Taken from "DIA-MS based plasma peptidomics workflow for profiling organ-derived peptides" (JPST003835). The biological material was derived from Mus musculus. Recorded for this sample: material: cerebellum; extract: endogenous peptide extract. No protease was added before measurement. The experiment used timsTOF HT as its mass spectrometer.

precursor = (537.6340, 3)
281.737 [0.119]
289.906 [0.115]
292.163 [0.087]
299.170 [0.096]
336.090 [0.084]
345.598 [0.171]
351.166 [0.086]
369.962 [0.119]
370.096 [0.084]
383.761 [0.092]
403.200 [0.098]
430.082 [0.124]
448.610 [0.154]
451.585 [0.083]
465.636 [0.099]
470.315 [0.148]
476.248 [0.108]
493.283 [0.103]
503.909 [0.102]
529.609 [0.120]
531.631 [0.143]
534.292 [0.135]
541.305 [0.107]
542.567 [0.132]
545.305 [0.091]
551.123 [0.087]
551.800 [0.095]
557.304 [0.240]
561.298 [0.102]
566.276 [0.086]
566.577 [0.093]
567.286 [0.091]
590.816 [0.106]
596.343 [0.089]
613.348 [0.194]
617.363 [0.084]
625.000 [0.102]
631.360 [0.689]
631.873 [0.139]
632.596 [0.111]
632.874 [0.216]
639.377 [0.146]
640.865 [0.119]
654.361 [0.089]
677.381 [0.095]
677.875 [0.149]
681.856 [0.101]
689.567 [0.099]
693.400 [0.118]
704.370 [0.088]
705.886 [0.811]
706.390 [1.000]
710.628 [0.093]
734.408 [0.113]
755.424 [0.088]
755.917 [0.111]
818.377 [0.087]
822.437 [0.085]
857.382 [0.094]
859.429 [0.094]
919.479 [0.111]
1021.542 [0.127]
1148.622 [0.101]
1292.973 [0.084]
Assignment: TVGQLYKESLTKLM 0.90
Modifications: none; Mass error: +3.2 ppm; Explained intensity: 27%; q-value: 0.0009; Protein: Myosin-10 (Myh10, Q61879); Location: 652-665; Observed mass: 1609.880 Da; Stretches of unproven order: L5-E8, S9-M14
Matched peaks: y10++ = 613.348, y11++ = 677.381, y12++ = 705.886, y13++ = 755.424, b8 = 919.479, b10-NH3++ = 551.800, parent-H2O+++ = 531.631, y12++ 13C = 706.390